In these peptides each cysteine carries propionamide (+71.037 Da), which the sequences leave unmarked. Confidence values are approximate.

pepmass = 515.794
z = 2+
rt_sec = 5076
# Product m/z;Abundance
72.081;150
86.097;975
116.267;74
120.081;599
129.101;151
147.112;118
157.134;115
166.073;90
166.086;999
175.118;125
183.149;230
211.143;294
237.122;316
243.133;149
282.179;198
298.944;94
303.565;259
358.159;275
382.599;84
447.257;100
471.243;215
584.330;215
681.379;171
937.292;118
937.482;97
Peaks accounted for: y1+ (166.086), y2+ (237.122), y4+ (447.257), b2+ (243.133), b3+ (358.159), b4+ (471.243), b5+ (584.330), b6+ (681.379), LP-CO internal (183.149), LP internal (211.143), PLA internal (282.179), immonium L/I (86.097), immonium F (120.081)
Peptide: LEDILPLAF
How sure: secure
Theoretical neutral mass: 1029.5746 Da
Bonds covered: 7 of 8
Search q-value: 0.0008
Source protein: Heterochromatin protein 1-binding protein 3 (HP1BP3, Q08DU9)
Organism: Bos taurus
Precursor neutral mass: 1029.573 Da
Cleavage: one end was not made by the enzyme

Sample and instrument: Species sampled: Bos taurus. Experimental condition: strain: German Holstein; material: kidney cortex and medulla; medium: total mixed ration, 15% crude protein. The digestion used trypsin. Spectrometer: Q Exactive HF.